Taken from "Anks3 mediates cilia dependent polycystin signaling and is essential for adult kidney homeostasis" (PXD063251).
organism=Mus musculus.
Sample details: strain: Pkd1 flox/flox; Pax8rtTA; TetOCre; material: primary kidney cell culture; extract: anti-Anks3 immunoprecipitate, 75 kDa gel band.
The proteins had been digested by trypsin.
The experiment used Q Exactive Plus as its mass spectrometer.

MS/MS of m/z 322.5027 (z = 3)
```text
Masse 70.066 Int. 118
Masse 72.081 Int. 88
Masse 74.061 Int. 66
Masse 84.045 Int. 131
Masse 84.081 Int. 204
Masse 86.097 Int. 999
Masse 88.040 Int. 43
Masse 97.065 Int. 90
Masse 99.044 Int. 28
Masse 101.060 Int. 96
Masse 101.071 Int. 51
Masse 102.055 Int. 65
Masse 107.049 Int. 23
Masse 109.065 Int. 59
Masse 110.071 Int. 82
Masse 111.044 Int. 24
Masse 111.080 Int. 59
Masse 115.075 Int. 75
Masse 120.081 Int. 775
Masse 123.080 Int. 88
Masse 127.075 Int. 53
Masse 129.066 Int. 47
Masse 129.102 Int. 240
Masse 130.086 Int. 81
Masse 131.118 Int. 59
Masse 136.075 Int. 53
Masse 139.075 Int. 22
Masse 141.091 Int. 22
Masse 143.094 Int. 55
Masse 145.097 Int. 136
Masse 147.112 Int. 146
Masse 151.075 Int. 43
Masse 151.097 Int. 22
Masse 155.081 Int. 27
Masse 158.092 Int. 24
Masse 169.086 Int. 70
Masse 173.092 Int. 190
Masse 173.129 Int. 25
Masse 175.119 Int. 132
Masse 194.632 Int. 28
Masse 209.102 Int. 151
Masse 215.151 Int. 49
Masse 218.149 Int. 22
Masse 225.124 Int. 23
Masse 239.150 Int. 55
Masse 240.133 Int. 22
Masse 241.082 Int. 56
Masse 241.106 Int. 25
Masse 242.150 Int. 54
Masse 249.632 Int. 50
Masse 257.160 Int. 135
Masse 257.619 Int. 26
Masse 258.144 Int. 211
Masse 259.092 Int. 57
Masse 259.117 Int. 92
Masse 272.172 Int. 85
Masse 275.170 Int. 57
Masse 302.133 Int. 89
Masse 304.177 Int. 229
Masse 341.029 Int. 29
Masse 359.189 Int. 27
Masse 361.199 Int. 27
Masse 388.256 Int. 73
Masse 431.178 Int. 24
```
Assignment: TAEEFLQK
Confidence: 0.99
PTMs: none
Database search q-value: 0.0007
Protein match: Scinderin (Scin, Q60604)
Species: Mus musculus
Measured neutral mass: 964.486 Da
Residues whose order the peaks leave open: T1-A2
Explained peaks: y1 147.112 | y1^2 74.061 | y2 275.170 | y3 388.256 | y3^2 194.632 | b2 173.092 | b3 302.133 | b4 431.178 | y1-18 129.102 | y1-17 130.086 | y2-18 257.160 | y2-17 258.144 | b2-18 155.081 | a2 145.097 | int(EE-18) 241.082 | int(LQ) 242.150 | int(EE) 259.092 | imm(E-18) 84.045 | imm(K-17) 84.081 | imm(L/I) 86.097 | imm(Q) 101.071 | imm(E) 102.055 | imm(F) 120.081